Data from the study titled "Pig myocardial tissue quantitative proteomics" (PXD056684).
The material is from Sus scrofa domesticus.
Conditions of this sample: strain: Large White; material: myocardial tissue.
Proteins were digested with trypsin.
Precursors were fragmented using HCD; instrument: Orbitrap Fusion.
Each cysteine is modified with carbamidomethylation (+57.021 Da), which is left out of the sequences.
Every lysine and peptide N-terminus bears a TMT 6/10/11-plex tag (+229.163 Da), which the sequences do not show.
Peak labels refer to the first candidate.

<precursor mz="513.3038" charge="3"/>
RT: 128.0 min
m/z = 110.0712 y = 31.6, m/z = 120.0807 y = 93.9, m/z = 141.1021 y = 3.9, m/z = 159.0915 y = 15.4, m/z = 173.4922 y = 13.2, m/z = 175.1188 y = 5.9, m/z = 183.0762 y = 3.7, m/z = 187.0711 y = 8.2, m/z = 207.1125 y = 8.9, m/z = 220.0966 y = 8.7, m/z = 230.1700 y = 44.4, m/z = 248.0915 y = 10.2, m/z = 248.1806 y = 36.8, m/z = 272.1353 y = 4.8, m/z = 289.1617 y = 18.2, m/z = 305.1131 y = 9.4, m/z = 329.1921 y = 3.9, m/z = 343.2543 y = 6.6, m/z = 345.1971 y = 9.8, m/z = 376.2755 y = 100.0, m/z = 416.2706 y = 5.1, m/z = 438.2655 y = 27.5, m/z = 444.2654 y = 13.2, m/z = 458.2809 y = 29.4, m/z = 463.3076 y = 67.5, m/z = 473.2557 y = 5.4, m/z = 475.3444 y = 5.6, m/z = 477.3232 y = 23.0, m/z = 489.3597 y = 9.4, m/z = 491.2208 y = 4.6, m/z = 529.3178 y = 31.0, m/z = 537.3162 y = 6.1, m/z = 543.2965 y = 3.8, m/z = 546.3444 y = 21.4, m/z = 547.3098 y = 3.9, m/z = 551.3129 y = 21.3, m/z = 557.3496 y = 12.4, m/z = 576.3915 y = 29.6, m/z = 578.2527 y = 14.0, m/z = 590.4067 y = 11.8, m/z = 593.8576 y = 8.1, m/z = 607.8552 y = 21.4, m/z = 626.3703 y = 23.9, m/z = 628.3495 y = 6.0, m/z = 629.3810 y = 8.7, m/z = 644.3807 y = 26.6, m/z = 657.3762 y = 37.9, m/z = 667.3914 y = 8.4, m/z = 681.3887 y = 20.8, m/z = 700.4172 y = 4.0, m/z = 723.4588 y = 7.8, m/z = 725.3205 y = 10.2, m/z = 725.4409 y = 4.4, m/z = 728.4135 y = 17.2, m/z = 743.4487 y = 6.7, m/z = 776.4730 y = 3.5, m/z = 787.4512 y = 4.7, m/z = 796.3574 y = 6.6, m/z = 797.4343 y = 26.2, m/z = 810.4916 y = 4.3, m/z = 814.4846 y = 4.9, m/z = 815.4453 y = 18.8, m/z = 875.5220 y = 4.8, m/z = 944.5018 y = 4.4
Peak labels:
376.2755: y1 +K
463.3076: y2 +S
576.3915: y3 +L
723.4588: y4 +F
810.4916: y5 +S
343.2543: b1 +L
458.2809: b2 +D
529.3178: b3 +A
657.3762: b4 +Q
728.4135: b5 +A
815.4453: b6 +S
797.4343: b6-H2O
944.5018: b7-H2O
629.3810: a4
700.4172: a5
787.4512: a6
187.0711: int(DA)
120.0807: imm(F)
230.1700: whole tag
Proposed peptide: LDAQASFLSK
Match probability: 99%
Formula: C64[13C]8H118N14[15N]2O20; Calculated mass: 1536.8917 Da; Error: -1.4 ppm; Explained intensity: 51%; Backbone bonds with an ion: 9 of 9; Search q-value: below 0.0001; Precursor neutral mass: 1536.890 Da; Stretches of unproven order: none